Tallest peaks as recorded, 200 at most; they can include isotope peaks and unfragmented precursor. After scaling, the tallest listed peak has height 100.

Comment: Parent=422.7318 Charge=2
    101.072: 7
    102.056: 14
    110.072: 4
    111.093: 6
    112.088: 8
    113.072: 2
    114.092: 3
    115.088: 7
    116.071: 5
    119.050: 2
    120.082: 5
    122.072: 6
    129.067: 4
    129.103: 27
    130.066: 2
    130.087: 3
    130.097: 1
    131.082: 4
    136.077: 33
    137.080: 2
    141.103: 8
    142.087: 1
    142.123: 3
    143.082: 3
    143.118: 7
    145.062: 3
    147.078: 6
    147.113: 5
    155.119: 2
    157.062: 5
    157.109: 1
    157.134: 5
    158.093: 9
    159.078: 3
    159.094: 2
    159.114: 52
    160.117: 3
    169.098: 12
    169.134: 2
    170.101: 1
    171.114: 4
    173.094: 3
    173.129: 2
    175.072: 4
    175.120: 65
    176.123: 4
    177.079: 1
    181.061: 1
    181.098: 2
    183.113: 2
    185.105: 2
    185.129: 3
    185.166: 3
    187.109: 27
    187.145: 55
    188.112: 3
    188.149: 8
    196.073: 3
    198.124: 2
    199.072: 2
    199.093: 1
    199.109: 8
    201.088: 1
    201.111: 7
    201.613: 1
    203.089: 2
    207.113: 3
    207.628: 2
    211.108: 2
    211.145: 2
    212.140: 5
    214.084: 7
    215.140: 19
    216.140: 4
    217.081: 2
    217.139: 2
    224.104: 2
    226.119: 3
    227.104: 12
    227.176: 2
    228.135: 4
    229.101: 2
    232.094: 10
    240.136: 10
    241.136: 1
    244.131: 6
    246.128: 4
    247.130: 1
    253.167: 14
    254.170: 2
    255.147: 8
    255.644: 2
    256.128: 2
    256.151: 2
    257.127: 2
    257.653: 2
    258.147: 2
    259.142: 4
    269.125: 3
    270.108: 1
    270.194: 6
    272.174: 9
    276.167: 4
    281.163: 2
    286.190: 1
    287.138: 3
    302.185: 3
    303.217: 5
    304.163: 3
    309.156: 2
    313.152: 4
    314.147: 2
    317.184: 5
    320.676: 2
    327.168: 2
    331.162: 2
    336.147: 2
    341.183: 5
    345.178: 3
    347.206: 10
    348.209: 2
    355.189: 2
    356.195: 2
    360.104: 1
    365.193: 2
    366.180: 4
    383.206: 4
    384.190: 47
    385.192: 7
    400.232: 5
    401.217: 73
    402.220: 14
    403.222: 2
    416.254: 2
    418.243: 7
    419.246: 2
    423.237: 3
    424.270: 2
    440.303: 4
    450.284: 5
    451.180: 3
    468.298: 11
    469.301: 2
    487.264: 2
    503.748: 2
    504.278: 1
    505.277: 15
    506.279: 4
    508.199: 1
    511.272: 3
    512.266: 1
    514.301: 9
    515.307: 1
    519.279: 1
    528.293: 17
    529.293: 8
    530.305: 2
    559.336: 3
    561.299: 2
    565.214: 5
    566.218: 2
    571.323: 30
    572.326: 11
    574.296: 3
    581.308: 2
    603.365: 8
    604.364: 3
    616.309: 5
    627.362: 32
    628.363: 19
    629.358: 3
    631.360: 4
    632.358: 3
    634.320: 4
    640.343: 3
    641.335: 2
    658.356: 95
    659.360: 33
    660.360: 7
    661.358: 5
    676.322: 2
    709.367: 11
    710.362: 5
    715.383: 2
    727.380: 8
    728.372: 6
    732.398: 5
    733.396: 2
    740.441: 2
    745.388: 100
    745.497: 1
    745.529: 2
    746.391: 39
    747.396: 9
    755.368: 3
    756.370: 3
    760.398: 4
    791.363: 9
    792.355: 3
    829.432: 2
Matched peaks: y1+ +R 175.120 | y2+ +E 304.163 | y3+ +P 401.217 | y4+ +L 514.301 | y4++ 257.653 | y5+ +G 571.323 | y6+ +S 658.356 | y7+ +S 745.388 | b2+ +VS 187.109 | b4+ +SG 331.162 | y1-H2O+ 157.109 | y1-NH3+ 158.093 | y2-NH3+ 287.138 | y3-H2O+ 383.206 | y3-NH3+ 384.190 | y6-H2O+ 640.343 | y6-NH3+ 641.335 | y6-H2O++ 320.676 | y7-H2O+ 727.380 | b2-H2O+ 169.098 | b3-H2O+ 256.128 | b4-H2O+ 313.152 | a2+ 159.114 | internal GL-CO 143.118 | internal SG 145.062 | internal SS-CO 147.078 | internal SS-H2O 157.062 | internal GL 171.114 | internal SS 175.072 | internal PE-CO 199.109 | internal LP 211.145 | internal SSG-H2O 214.084 | internal PE 227.104 | internal SSG 232.094 | internal SGL-H2O 240.136 | internal SGL 258.147 | internal SSGL 345.178 | imm. E 102.056 | imm. R-NH3 112.088 | a2+ isotope 160.117 | b2-H2O+ isotope 170.101 | y1+ isotope 176.123 | b2+ isotope 188.112 | y3-NH3+ isotope 385.192 | y3+ isotope 402.220 | y3+ 2nd isotope 403.222 | y4+ isotope 515.307 | y5+ isotope 572.326 | y6+ isotope 659.360 | y6+ 2nd isotope 660.360 | y6+ 3rd isotope 661.358 | y7+ isotope 746.391 | y7+ 2nd isotope 747.396
Best hit: VSSGLPER [99%]
Modifications: none
Calculated monoisotopic mass: 843.4450 Da
Cleavages seen: 7 of 7
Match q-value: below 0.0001
Taxon: Candida albicans
Neutral mass: 843.449 Da
Residues the ladder does not order: none
Probably co-isolated: IRPTYESAATR, 3+, precursor 422.23. Ions: b2+ 270.194 | y2+ 276.167 | y3+ 347.206 | y4+ 418.243 | b4+ 468.298 | y5+ 505.277 | b5+ 631.360 | y6+ 634.320 | b6+ 760.398

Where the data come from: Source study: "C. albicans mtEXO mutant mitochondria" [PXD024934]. Sample: Candida albicans. The peptides result from digestion with trypsin. Fragment spectra were generated by HCD and measured on LTQ Orbitrap Elite.